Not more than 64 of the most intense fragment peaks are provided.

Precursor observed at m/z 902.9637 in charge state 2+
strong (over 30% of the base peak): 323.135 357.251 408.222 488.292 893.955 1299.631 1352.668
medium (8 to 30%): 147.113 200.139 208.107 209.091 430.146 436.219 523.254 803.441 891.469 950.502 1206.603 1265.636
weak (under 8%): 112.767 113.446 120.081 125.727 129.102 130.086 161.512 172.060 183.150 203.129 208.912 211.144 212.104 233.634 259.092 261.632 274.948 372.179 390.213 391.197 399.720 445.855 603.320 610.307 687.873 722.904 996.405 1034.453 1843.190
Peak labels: 147.113 -> y1 | 357.251 -> y3 | 488.292 -> y4 | 603.320 -> y5 | 803.441 -> y7 | 950.502 -> y8 | 1265.636 -> y11 | 1352.668 -> y12 | 129.102 -> y1-H2O | 130.086 -> y1-NH3 | 208.107 -> b2-H2O | 209.091 -> b2-NH3 | 323.135 -> b3-NH3 | 436.219 -> b4-NH3 | 523.254 -> b5-NH3 | 1299.631 -> b12-H2O | 893.955 -> p-H2O++ | 183.150 -> int. PL-CO | 211.144 -> int. PL | 212.104 -> int. PN | 120.081 -> F immonium
Call: QPNISSDLFSLDMPLK (confident, 99%)
Elemental formula: C80H129N19O26S; Theoretical neutral mass: 1803.9077 Da; Mass error: +2.9 ppm; Explained intensity: 71%; Cleavages seen: 8 of 15; Source protein: Transmembrane protein 266 (TMEM266, Q2M3C6); Residues: 353-368; Residues whose order the peaks leave open: Q1-I4, S6-L8, S10-L11, P14-L15

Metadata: Taxon: Homo sapiens. Fragmented using HCD.